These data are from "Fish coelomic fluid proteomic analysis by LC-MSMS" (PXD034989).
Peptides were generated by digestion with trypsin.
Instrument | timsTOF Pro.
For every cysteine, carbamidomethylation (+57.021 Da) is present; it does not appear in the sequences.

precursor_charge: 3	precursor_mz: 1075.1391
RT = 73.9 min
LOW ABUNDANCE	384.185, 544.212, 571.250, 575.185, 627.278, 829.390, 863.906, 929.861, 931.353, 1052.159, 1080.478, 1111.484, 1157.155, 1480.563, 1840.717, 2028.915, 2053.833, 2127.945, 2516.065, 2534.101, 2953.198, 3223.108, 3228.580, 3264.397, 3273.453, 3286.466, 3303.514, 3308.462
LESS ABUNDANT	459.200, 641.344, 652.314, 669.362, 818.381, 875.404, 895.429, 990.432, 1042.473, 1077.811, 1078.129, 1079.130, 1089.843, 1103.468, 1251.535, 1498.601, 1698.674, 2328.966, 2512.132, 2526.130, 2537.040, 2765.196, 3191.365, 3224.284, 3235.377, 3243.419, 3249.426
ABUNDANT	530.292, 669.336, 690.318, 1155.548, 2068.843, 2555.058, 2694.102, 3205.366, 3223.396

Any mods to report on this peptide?
Yes, specifically oxidation on M9.

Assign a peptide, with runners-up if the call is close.
LGQCPIPEM[Oxidation]IPLCAESCFNDGQCPGTQK, confident, 99%

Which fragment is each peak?
669.336	b6
2555.058	y22
530.292	y5
3223.396	p
2068.843	y18
690.318	y6
2694.102	b23
1155.548	b10
1498.601	y13
875.404	y8
2537.040	y22-18
2765.196	y24
818.381	y7
895.429	b8
641.344	a6
990.432	y9
1042.473	b9
459.200	b4
1251.535	y11
2328.966	y20
1698.674	y15
652.314	b6-17
571.250	int. PLCAE
1840.717	y16-18
929.861	y16^2
384.185	int. PGTQ
2516.065	b22-18